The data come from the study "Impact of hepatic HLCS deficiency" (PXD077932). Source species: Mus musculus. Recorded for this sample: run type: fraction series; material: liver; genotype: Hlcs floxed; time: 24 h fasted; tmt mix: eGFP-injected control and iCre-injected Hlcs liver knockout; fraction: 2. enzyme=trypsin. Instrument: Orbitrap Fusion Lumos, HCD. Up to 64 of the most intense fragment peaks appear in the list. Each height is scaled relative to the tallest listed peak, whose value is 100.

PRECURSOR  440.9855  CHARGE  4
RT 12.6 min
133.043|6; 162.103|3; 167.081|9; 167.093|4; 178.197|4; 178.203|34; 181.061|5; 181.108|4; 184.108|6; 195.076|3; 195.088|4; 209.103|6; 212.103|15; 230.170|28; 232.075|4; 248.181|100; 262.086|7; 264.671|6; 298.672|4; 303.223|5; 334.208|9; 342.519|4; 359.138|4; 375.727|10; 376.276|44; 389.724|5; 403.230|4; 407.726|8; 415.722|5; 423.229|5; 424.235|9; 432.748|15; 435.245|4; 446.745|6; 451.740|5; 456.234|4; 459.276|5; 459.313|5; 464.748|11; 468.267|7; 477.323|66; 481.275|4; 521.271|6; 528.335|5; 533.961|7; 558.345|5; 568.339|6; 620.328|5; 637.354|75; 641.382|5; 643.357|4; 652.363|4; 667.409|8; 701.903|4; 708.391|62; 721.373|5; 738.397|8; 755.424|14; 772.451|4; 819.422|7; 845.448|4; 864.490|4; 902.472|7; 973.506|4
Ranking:
1. (tmt)-PNM(ox)VTAGHAC(cam)TK(tmt), probability 98%
PTMs: a TMT 6/10/11-plex tag on the N-terminus, oxidation on M3, carbamidomethylation on C10 and a TMT 6/10/11-plex tag on K12 | Chemical formula: C68[13C]8H127N19[15N]2O22S2 | Calculated monoisotopic mass: 1759.9115 Da | Backbone bonds with an ion: 7 of 11 | Protein match: Fructose-bisphosphate aldolase B (Aldob, Q91Y97) | Protein positions: 231-242 | Taxon: Mus musculus
Labelled peaks:
immonium C(cam) 133.043
cleaved tag 230.170
y1+ 376.276
y5++ 423.229
b2-NH3+ 424.235
y6++ 451.740
y2-H2O+ 459.313
y2+ 477.323
y3-NH3+ 620.328
y3+ 637.354
y4+ 708.391
y5+ 845.448
y6+ 902.472
y7+ 973.506